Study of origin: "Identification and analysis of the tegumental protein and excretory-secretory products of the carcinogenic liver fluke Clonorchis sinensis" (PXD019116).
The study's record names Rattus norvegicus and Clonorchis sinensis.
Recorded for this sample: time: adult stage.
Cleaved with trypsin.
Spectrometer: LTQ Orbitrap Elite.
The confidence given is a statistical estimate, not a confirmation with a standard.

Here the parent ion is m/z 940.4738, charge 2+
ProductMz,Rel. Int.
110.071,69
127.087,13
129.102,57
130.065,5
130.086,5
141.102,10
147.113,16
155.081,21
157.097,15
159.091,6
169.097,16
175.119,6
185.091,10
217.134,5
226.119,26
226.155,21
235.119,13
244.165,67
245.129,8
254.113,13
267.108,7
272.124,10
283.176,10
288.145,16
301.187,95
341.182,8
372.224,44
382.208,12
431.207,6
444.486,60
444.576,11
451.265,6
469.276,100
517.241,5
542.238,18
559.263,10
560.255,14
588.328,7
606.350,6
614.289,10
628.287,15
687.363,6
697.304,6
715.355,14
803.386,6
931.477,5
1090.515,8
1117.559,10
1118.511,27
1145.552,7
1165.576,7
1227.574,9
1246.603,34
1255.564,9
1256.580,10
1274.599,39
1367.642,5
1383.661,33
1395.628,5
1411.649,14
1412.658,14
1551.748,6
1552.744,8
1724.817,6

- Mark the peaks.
  147.113 y(1); 244.165 y(2); 301.187 y(3); 372.224 y(4); 469.276 y(5); 1165.576 y(10); 157.097 b(2); 341.182 b(4); 715.355 b(7); 1145.552 b(10); 1274.599 b(11); 1411.649 b(12); 130.086 y(1)-NH3; 283.176 y(3)-H2O; 1256.580 b(11)-H2O; 129.102 a(2); 226.155 a(3); 687.363 a(7); 1117.559 a(10); 1246.603 a(11); 1383.661 a(12); 127.087 int GP-CO; 141.102 int PA-CO; 155.081 int GP; 169.097 int PA; 185.091 int PS; 217.134 int PF-CO; 226.119 int PAG; 235.119 int HP; 245.129 int PF; 254.113 int PSS-H2O; 267.108 int EH; 272.124 int PSS; 431.207 int PFW; 559.263 int PSSMR; 697.304 int PFWEH; 110.071 H immonium; 159.091 W immonium; 1412.658 b(12) 13C

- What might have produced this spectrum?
  GVPSSMRPFWEHPAGPK
P(correct): 99%
Close rivals: none found

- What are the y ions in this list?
  y1, y2, y3, y4, y5 and y10.

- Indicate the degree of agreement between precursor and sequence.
  We calculate m/z 940.4672, so the error is +7.0 ppm.

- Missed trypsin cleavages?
  It has none.